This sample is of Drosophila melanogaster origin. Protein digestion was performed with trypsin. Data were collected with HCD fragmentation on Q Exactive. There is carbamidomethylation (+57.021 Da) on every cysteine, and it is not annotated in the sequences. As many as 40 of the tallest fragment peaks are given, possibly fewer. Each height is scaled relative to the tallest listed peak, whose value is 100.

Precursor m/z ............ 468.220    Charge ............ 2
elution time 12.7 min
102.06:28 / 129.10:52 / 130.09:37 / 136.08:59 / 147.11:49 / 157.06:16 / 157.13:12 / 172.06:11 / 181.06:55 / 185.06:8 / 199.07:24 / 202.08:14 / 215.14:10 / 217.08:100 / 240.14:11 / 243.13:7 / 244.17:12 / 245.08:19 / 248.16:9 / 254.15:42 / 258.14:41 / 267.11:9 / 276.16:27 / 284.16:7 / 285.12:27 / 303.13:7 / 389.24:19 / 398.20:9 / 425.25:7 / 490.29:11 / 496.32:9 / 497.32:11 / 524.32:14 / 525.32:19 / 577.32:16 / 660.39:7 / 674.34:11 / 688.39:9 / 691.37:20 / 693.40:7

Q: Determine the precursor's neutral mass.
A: The m/z less the proton mass (1.00728), all multiplied by 2, is 934.425 Da.

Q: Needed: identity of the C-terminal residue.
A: Lysine (K)

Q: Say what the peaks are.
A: y_1 +K at 147.11, y_2 +E at 276.16, y_3 +L at 389.24, y_4 +T at 490.29, y_5 +S at 577.32, y_6 +N at 691.37, b_2 +DE at 245.08, y_1-H2O at 129.10, y_1-NH3 at 130.09, y_2-H2O at 258.14, a_2 at 217.08, int. NS at 202.08, int. TL at 215.14, int. LE at 243.13, int. NST-H2O at 285.12, int. NST at 303.13, immonium E at 102.06

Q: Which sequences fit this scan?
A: DENSTLEK
Certainty: very strong, 99%